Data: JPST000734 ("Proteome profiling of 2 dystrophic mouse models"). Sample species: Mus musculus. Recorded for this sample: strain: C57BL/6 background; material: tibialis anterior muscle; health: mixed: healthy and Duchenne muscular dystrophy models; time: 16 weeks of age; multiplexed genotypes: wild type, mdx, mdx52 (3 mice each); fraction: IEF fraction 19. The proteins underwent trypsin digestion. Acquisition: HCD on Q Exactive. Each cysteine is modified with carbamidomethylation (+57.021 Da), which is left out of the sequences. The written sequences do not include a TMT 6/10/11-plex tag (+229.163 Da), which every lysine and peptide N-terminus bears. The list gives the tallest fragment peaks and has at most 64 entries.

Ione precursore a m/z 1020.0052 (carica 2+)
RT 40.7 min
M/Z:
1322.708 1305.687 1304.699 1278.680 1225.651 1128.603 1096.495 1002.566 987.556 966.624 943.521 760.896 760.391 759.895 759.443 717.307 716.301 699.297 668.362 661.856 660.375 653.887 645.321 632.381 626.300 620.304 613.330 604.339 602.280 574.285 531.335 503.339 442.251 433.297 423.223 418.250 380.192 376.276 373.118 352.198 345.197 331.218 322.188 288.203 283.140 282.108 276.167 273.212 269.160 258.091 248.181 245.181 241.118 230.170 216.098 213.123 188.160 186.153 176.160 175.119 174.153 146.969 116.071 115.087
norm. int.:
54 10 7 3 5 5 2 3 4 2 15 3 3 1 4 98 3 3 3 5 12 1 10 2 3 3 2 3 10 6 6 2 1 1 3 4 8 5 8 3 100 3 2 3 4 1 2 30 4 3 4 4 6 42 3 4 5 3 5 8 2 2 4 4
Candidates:
- DPCDPPGQPE[Methyl]VTNITR (confidence 0.85)
- another sequence or form (confidence 0.15)
Monoisotopic mass: 2037.9992 Da
Precursor error: -1.7 ppm
Intensity explained: 73%
Bonds covered: 10 of 15
Protein match: Titin (Ttn, A2ASS6)
Organism: Mus musculus
Measured neutral mass: 2037.996 Da
Peak annotations: y1 175.119; int. PE[Methyl]-CO 213.123; int. TN 216.098; cleaved tag 230.170; int. PE[Methyl] 241.118; int. PC 258.091; y2 276.167; int. PGQ 283.140; b1 345.197; int. PCD 373.118; int. PPGQ 380.192; b2 442.251; a3 574.285; b3 602.280; y5 604.339; y11++ 613.330; int. PPGQPE[Methyl] 620.304; y12++ 661.856; int. PE[Methyl]VTNI 668.362; b4-H2O 699.297; b4 717.307; y8 943.521; b8 1096.495; y10 1128.603; y11 1225.651; y12-H2O 1304.699; y12-NH3 1305.687; y12 1322.708